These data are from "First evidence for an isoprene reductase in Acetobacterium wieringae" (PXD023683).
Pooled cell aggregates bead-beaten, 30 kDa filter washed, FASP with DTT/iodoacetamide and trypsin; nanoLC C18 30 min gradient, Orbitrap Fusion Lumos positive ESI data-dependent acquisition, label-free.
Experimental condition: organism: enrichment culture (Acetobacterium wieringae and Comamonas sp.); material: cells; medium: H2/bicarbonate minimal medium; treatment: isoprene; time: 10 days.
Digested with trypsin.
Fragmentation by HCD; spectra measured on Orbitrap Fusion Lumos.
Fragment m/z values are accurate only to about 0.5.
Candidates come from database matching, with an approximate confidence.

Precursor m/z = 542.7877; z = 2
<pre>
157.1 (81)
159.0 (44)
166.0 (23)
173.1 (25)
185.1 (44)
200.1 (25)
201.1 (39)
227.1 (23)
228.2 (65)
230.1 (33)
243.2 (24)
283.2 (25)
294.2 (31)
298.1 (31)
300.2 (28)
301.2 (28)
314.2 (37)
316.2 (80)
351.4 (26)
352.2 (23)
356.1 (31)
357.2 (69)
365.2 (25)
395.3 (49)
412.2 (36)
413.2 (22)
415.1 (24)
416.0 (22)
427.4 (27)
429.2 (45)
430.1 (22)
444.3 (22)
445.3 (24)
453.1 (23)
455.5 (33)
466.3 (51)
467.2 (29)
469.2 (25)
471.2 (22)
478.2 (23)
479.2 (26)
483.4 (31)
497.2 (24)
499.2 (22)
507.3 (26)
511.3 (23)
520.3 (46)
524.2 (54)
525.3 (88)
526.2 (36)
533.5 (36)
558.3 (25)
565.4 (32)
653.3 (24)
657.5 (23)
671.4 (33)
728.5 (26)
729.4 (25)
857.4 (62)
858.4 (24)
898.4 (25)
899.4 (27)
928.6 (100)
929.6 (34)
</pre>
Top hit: [Carbamyl]-LAEYVATKF
Confidence: 0.90
Other candidates: none found
Elemental formula: C51H77N11O15; Calculated mass: 1083.5601 Da; Mass error: +0.7 ppm; Matched intensity: 37%; Bonds covered: 8 of 8; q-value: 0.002; Neutral mass: 1083.561 Da; Order not fixed by the main ion series: none
Matched peaks: 928.6 (y8+); 157.1 (b1+); 357.2 (b3+); 228.2 (b2+); 857.4 (y7+); 466.3 (y4+); 395.3 (y3+); 520.3 (b4+); 429.2 (y7++); 533.5 (prec-H2O++); 929.6 (y8+ isotope); 565.4 (y5+); 294.2 (y2+); 728.5 (y6+); 283.2 (y5++); 200.1 (a2+); 858.4 (y7+ isotope); 166.0 (y1+)